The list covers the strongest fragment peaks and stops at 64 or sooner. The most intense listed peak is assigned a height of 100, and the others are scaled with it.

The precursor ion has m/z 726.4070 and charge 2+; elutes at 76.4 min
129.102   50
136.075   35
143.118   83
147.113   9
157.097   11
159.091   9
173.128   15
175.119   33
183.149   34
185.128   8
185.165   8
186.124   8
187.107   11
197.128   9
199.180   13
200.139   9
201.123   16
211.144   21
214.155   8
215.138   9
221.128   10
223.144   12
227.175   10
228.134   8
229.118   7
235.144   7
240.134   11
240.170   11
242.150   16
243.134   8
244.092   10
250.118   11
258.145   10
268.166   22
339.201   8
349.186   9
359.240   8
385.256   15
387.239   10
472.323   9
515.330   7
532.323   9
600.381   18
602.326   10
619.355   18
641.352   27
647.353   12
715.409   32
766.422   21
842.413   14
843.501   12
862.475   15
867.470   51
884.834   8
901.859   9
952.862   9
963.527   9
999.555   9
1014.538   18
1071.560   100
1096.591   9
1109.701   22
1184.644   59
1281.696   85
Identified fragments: 143.12 (a1) | 175.12 (y1) | 183.15 (internal PL-CO) | 211.14 (internal PL) | 240.17 (a2) | 268.17 (b2) | 385.26 (y3) | 532.32 (y4) | 602.33 (y5-NH3) | 619.36 (y5) | 641.35 (y11 2+) | 766.42 (y6) | 867.47 (y7) | 1014.54 (y8) | 1071.56 (y9) | 1184.64 (y10) | 1281.70 (y11)
Sequence: (+57.02)-LPLGFTFSFPLR (moderate, 80%)

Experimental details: Sample species: Drosophila melanogaster. Ovaries lysed in SDS, acetone precipitated, urea denatured, reduced, alkylated, trypsin digested; biotinylated peptides enriched on streptavidin beads and eluted with acetonitrile/TFA; label-free LC-MS/MS on Orbitrap Eclipse. Experimental condition: material: ovary; genotype: transgenic Zucchini-TurboID; treatment: bait: Zucchini-TurboID; extract: streptavidin-enriched biotinylated peptides. The proteins were cleaved with trypsin. Mass spectrometer Orbitrap Eclipse, fragmentation HCD.